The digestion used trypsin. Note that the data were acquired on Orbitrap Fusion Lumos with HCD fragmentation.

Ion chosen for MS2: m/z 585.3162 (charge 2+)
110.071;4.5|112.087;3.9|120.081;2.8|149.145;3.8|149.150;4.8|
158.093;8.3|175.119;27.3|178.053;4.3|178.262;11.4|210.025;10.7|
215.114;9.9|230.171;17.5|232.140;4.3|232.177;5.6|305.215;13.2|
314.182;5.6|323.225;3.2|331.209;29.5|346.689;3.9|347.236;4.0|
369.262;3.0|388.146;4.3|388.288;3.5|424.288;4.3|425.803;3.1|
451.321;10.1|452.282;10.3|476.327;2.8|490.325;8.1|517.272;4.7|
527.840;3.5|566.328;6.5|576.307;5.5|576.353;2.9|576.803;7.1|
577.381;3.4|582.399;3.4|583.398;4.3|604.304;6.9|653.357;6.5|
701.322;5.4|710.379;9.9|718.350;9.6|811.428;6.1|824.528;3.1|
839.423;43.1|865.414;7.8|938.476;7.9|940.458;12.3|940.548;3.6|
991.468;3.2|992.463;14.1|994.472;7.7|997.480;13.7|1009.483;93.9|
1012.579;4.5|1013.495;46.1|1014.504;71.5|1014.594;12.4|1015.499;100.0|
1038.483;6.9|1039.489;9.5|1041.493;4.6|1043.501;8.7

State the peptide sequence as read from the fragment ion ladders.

Neutral mass 1168.618 Da (precursor m/z 585.3162, 2+).

y ladder as read from the C-terminus, with water plus a proton (19.018) as the base:
y1 175.119: +156.101 = R
y2 232.140: +57.021 = G
y3 331.209: +99.069 = V
y ion 517.272: +186.063 = a mass that would fit W, or A + D, or E + G
y ion 604.304: +87.032 = S
y ion 718.350: +114.046 = N
The gap from the last y ion to the whole peptide (MH+) is 451.28, which corresponds to F with the terminal +304.21

b series, read from the N-terminus, starting from a proton (1.007):
b1 452.282: +451.275 = F with the terminal +304.21
b2 566.328: +114.046 = N
b3 653.357: +87.029 = S
b4 710.379: +57.022 = G
b5 839.423: +129.044 = E
Subtract the last b ion from the whole peptide (MH+, less water): 312.19 = perhaps R + R

(tmtpro)-FNSGEVGR is the matched peptide, and its calculated mass is 1168.616 Da.

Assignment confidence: almost certain, 99%
Fragment matches: immonium R-NH3 = 112.09 | immonium F = 120.08 | y1-NH3 = 158.09 | y1 = 175.12 | y2-NH3 = 215.11 | y2 = 232.14 | cleaved tag = 305.22 | y3-NH3 = 314.18 | y3 = 331.21 | int. NSGE = 388.15 | a1 = 424.29 | b1 = 452.28 | y5 = 517.27 | b2 = 566.33 | prec-H2O^2+ = 576.31 | prec-NH3^2+ = 576.80 | y6 = 604.30 | b3 = 653.36 | y7-NH3 = 701.32 | b4 = 710.38 | y7 = 718.35 | a5 = 811.43 | b5 = 839.42